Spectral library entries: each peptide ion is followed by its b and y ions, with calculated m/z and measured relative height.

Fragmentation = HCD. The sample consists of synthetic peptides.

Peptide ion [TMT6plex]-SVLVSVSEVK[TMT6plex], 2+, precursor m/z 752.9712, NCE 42
317.202 = 940 (b1)
376.276 = 630 (y1)
416.271 = 1000 (b2)
475.344 = 340 (y2)
529.355 = 930 (b3)
604.387 = 100 (y3)
628.423 = 370 (b4)
691.419 = 250 (y4)
715.455 = 270 (b5)
790.487 = 90 (y5)
814.524 = 60 (b6)
877.519 = 210 (y6)
901.556 = 70 (b7)
976.588 = 80 (y7)
1030.598 = 50 (b8)
1089.672 = 50 (y8)
1129.667 = 20 (b9)
1188.740 = 10 (y9)

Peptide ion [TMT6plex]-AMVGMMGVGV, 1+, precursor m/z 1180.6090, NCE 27
301.207 = 140 (b1)
432.248 = 310 (b2)
462.238 = 30 (y5)
531.316 = 560 (b3)
588.338 = 270 (b4)
650.300 = 10 (y7)
719.378 = 570 (b5)
749.368 = 30 (y8)
850.419 = 620 (b6)
880.409 = 40 (y9)
907.440 = 580 (b7)
1006.509 = 1000 (b8)
1063.530 = 260 (b9)

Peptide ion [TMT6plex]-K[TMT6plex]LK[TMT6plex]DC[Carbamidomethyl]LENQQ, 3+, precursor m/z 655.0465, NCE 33
147.076 = 527 (y1)
275.135 = 122 (y2)
294.218 = 135 (b1^2)
350.760 = 41 (b2^2)
389.178 = 68 (y3)
529.389 = 135 (b3^2)
586.902 = 1000 (b4^2)
666.917 = 149 (b5^2)
723.459 = 203 (b6^2)
787.981 = 648 (b7^2)
845.002 = 1000 (b8^2)
909.032 = 567 (b9^2)

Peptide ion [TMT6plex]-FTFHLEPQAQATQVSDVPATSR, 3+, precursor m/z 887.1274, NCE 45
175.119 = 200 (y1)
262.151 = 60 (y2)
363.199 = 30 (y3)
377.239 = 250 (b1)
381.710 = 310 (b4^2)
438.252 = 50 (b5^2)
478.286 = 630 (b2)
502.774 = 110 (b6^2)
531.289 = 260 (y5)
551.300 = 50 (b7^2)
615.329 = 30 (b8^2)
625.355 = 1000 (b3)
630.357 = 480 (y6)
745.384 = 30 (y7)
762.414 = 510 (b4)
832.416 = 80 (y8)
875.498 = 130 (b5)
931.484 = 70 (y9)
1004.540 = 140 (b6)
1059.543 = 30 (y10)
1160.591 = 40 (y11)
1229.652 = 10 (b8)
1231.628 = 30 (y12)
1359.686 = 10 (y13)
1430.723 = 10 (y14)

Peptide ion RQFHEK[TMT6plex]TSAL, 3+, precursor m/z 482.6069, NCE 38
132.102 = 568 (y1)
203.139 = 257 (y2)
285.151 = 987 (b4^2)
349.672 = 932 (b5^2)
432.235 = 1000 (b3)
528.301 = 446 (b6^2)
569.294 = 595 (b4)
622.341 = 230 (b8^2)
657.859 = 203 (b9^2)
698.337 = 149 (b5)
748.477 = 189 (y5)
877.519 = 216 (y6)

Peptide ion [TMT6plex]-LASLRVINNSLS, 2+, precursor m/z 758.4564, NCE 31
219.134 = 50 (y2)
343.254 = 270 (b1)
414.291 = 120 (b2)
420.209 = 10 (y4)
435.292 = 40 (b6^2)
491.834 = 70 (b7^2)
501.323 = 50 (b3)
534.252 = 10 (y5)
548.856 = 70 (b8^2)
605.877 = 180 (b9^2)
614.407 = 40 (b4)
649.393 = 880 (b10^2)
705.935 = 1000 (b11^2)
746.404 = 10 (y7)
770.509 = 40 (b5)
869.577 = 20 (b6)
902.505 = 20 (y8)
982.661 = 30 (b7)
1015.589 = 20 (y9)
1096.704 = 20 (b8)
1102.621 = 60 (y10)
1173.659 = 170 (y11)
1210.747 = 10 (b9)
1297.779 = 30 (b10)

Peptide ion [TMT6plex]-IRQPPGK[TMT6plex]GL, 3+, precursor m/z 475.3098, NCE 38
132.102 = 50 (y1)
189.123 = 60 (y2)
250.181 = 830 (b2^2)
314.211 = 540 (b3^2)
343.254 = 180 (b1)
350.731 = 380 (y5^2)
362.737 = 130 (b4^2)
399.258 = 690 (y6^2)
411.263 = 90 (b5^2)
439.774 = 30 (b6^2)
499.355 = 510 (b2)
541.338 = 150 (y8^2)
546.381 = 140 (y3)
603.403 = 570 (y4)
618.403 = 30 (b7^2)
627.414 = 130 (b3)
700.456 = 1000 (y5)
797.508 = 630 (y6)
878.541 = 60 (b6)
925.567 = 30 (y7)

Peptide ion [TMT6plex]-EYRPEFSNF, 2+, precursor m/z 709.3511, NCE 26
166.086 = 30 (y1)
280.129 = 130 (y2)
359.213 = 320 (b1)
452.740 = 380 (b5^2)
522.276 = 50 (b2)
526.274 = 160 (b6^2)
569.790 = 230 (b7^2)
626.812 = 1000 (b8^2)
678.377 = 330 (b3)
740.325 = 240 (y6)
896.426 = 60 (y7)
904.473 = 60 (b5)
1051.541 = 70 (b6)
1059.489 = 460 (y8)
1138.573 = 80 (b7)

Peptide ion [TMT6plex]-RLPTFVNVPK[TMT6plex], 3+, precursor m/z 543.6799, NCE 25
237.168 = 180 (y2^2)
286.702 = 20 (y3^2)
349.232 = 30 (b4^2)
376.276 = 50 (y1)
422.766 = 50 (b5^2)
472.300 = 180 (b6^2)
473.328 = 1000 (y2)
529.321 = 580 (b7^2)
572.397 = 70 (y3)
578.856 = 860 (b8^2)
686.440 = 130 (y4)
785.508 = 30 (y5)
844.524 = 20 (b5)
943.593 = 30 (b6)
1057.636 = 70 (b7)
1130.677 = 10 (y8)
1156.704 = 60 (b8)

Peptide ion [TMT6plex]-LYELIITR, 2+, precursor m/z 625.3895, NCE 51
175.119 = 450 (y1)
276.167 = 90 (y2)
343.254 = 410 (b1)
389.251 = 50 (y3)
502.335 = 30 (y4)
506.318 = 380 (b2)
615.419 = 60 (y5)
635.360 = 1000 (b3)
744.461 = 10 (y6)
748.444 = 220 (b4)
861.528 = 10 (b5)
907.525 = 20 (y7)

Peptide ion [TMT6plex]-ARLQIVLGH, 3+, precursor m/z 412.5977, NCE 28
156.077 = 400 (y1)
213.098 = 110 (y2)
229.158 = 20 (b2^2)
326.182 = 30 (y3)
349.729 = 40 (b4^2)
406.271 = 110 (b5^2)
425.251 = 40 (y4)
455.805 = 280 (b6^2)
512.347 = 290 (b7^2)
538.335 = 20 (y5)
540.858 = 1000 (b8^2)
570.393 = 20 (b3)
698.451 = 10 (b4)
811.535 = 40 (b5)
910.604 = 60 (b6)